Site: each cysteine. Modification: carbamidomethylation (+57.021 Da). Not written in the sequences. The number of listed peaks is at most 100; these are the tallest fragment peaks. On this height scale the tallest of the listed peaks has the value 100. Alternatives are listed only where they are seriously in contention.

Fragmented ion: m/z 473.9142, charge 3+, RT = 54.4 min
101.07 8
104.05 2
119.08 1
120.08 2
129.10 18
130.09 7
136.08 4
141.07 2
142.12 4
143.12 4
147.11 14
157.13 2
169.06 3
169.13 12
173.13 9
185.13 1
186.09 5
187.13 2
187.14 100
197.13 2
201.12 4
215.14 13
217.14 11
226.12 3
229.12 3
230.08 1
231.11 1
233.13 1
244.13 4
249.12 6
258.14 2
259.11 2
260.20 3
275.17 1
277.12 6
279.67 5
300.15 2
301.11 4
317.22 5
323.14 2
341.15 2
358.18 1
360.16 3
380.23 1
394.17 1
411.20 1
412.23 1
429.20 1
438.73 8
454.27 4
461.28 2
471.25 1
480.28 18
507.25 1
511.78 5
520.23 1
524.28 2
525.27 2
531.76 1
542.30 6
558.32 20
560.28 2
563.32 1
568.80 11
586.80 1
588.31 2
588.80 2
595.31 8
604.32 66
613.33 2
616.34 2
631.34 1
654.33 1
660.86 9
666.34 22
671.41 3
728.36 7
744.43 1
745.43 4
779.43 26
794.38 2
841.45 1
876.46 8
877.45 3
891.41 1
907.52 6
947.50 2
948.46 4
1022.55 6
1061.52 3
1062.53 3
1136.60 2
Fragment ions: y(1) at 147.11, y(5) at 616.34, y(7) at 876.46, y(7)^2 at 438.73, y(8) at 947.50, y(9) at 1062.53, y(9)^2 at 531.76, y(10)^2 at 588.31, b(9) at 1061.52, y(1)-H2O at 129.10, y(1)-NH3 at 130.09, y(2)-H2O at 244.13, a(2) at 217.14, imm M at 104.05, imm Y at 136.08
Best hit: IMLDAPYTRPDK [90%]
Modified residues: none
Elemental formula: C63H102N16O19S
Calculated mass: 1418.7228 Da
Precursor error: -1.4 ppm
Bonds covered: 7 of 11
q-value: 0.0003
Observed mass: 1418.721 Da
Probably co-isolated: TIANDKLADYGLK (3+, m/z 474.59): b(2) at 215.14, y(2) at 260.20, y(3) at 317.22, y(4) at 480.28, y(5) at 595.31, y(6) at 666.34, y(7) at 779.43, y(8) at 907.52, y(9) at 1022.55, y(10) at 1136.60

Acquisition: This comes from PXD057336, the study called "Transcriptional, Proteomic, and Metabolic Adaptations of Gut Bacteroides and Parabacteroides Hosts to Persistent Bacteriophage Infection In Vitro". Enzyme used for proteolysis: trypsin. MS/MS on Orbitrap Exploris 480, fragmentation by HCD.